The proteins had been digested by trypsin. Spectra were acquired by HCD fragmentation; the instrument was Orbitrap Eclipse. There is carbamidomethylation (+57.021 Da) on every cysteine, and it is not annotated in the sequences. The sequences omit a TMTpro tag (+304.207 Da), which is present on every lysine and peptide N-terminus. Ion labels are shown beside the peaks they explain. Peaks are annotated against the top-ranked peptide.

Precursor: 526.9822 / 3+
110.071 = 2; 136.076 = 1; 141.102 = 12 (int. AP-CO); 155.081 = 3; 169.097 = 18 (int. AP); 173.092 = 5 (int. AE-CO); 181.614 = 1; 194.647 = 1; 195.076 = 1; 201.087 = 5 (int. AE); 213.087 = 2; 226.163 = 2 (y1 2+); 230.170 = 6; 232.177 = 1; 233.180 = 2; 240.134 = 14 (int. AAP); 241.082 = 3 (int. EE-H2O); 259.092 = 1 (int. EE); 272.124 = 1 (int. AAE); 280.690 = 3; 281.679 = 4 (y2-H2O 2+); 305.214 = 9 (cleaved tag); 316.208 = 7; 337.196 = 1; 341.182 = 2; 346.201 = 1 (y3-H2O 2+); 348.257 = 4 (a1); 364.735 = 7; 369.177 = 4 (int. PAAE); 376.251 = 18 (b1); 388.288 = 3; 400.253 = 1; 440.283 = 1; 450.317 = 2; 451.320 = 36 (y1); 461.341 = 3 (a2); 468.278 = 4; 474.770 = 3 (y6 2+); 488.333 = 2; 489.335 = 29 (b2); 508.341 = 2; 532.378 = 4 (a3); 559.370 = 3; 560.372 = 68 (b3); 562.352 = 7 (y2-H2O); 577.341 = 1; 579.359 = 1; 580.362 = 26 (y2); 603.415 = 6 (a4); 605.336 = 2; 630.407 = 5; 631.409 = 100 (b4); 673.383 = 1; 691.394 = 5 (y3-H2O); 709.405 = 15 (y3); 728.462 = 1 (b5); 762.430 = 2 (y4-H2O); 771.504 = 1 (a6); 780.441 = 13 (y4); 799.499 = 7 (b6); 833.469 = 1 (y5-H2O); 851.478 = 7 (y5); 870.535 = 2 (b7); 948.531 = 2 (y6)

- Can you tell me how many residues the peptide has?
  A total of 10 residues.

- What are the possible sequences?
  1. ALAAPAAEEK, probability 0.99

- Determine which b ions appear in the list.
  b1, b2, b3, b4, b5, b6 and b7.